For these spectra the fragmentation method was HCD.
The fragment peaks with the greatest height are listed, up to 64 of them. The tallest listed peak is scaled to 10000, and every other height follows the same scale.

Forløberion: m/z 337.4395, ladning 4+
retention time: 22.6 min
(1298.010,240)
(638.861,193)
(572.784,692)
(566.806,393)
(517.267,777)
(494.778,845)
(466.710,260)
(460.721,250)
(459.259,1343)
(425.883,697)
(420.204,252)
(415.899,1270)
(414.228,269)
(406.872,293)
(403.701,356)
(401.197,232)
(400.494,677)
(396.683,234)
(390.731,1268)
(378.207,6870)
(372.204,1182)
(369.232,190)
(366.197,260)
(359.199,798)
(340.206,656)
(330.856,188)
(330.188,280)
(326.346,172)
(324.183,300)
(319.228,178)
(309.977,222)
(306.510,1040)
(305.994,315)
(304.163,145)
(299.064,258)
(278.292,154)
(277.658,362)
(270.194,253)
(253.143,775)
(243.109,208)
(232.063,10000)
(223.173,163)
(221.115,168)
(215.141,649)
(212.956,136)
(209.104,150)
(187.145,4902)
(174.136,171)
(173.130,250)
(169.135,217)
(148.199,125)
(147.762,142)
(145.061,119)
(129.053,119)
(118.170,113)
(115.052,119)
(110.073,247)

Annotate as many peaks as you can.
378.21 → y11^3
187.15 → a2
459.26 → y8^2
415.90 → y12^3
390.73 → y7^2
306.51 → y8^3
494.78 → y9^2
359.20 → b4
340.21 → y6^2
215.14 → b2
566.81 → y11^2
330.19 → y9^3
110.07 → immonium H
209.10 → int. AH
145.06 → int. GS

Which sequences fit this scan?
#1 TLGSAHTPGRPPR (prob. 0.99)